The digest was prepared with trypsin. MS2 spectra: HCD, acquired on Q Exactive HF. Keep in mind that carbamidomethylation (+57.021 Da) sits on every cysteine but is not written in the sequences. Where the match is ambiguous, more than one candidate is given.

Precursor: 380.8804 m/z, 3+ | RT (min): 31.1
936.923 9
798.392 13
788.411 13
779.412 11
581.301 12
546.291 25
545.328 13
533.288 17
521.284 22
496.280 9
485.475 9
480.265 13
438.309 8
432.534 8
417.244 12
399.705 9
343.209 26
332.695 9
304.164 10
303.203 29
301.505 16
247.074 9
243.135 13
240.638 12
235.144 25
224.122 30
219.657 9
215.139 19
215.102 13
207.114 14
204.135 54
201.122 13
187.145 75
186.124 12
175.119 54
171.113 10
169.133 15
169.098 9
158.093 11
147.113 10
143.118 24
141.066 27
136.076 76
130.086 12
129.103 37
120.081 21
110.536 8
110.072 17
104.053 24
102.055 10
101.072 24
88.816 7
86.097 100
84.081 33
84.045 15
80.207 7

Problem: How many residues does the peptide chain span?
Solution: 10 residues.

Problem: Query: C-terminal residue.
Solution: Arginine, symbol R.

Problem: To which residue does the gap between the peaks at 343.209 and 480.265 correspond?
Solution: The gap equals 137.056 and corresponds to histidine (H), which has a residue mass of 137.059.

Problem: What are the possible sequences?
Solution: YVVDALHPAR
Confidence: 0.85
Other contenders: nothing close

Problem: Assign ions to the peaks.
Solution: 86.10 is L/I immonium | 110.07 is H immonium | 136.08 is Y immonium | 158.09 is y1-NH3 | 175.12 is y1 | 235.14 is a2 | 240.64 is y4(2+) | 332.70 is y6(2+) | 343.21 is y3 | 399.71 is b7(2+) | 480.27 is y4 | 779.41 is y7

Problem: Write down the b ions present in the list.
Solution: b7.

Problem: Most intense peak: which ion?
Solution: m/z 86.097, ion L/I immonium, the immonium ion of leucine or isoleucine.